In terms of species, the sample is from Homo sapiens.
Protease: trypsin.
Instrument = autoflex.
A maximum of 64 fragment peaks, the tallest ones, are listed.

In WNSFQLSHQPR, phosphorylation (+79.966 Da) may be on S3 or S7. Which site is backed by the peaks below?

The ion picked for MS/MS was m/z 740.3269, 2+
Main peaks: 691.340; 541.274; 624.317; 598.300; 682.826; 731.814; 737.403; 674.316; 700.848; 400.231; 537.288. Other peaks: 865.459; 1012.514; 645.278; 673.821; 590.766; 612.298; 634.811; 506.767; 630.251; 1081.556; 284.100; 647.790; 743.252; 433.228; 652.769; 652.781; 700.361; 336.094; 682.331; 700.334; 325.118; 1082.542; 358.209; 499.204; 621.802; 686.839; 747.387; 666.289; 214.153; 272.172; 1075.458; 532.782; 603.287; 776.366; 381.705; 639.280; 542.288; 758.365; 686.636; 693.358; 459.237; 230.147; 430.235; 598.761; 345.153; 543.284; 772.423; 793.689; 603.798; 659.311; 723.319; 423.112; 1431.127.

S3 fits y5+ at 624.317, y6+ at 737.403 and y7+ at 865.459; the alternative, S7, fails to. The modification resides on S3; written in full, WNS[Phospho]FQLSHQPR.

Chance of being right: 99%
Ion assignments: 272.172 y2+; 400.231 y3+; 537.288 y4+; 624.317 y5+; 737.403 y6+; 865.459 y7+; 433.228 y7++; 1012.514 y8+; 506.767 y8++; 743.252 b5+; 1081.556 y9-H3PO4+; 541.274 y9-H3PO4++; 598.300 y10-H3PO4++; 284.100 b2-NH3+; 645.278 b5-H3PO4+; 758.365 b6-H3PO4+; 691.340 precursor-H3PO4++; 731.814 precursor-NH3++